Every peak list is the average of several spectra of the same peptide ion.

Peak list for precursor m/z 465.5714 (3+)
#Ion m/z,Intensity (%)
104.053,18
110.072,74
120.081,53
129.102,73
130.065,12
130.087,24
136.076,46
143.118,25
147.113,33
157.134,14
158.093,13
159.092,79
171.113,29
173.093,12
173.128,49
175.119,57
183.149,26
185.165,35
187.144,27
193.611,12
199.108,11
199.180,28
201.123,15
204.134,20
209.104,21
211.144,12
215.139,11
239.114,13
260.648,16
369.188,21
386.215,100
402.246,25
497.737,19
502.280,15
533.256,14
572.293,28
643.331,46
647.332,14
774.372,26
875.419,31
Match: TPIAHTMAWPNR (99%)
Modified residues: none
Formula: C62H95N19O16S
Calculated monoisotopic mass: 1393.6925 Da
Backbone bonds with an ion: 8 of 11
Species: Escherichia coli
Order not fixed by the main ion series: I3-H5, P10-N11
Peak assignments:
immonium M: 104.05
immonium H: 110.07
y1-NH3: 158.09
immonium W: 159.09
a2: 171.11
y1: 175.12
int. PI-CO: 183.15
y3++: 193.61
b2: 199.11
int. AH: 209.10
int. PI: 211.14
int. HT: 239.11
b5++: 260.65
y3-NH3: 369.19
y3: 386.22
y8-H2O++: 497.74
b5-H2O: 502.28
y9-H2O++: 533.26
y4: 572.29
y5: 643.33
y11++: 647.33
y6: 774.37
y7: 875.42

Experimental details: The biological material was derived from Escherichia coli. Spectra were acquired by HCD fragmentation.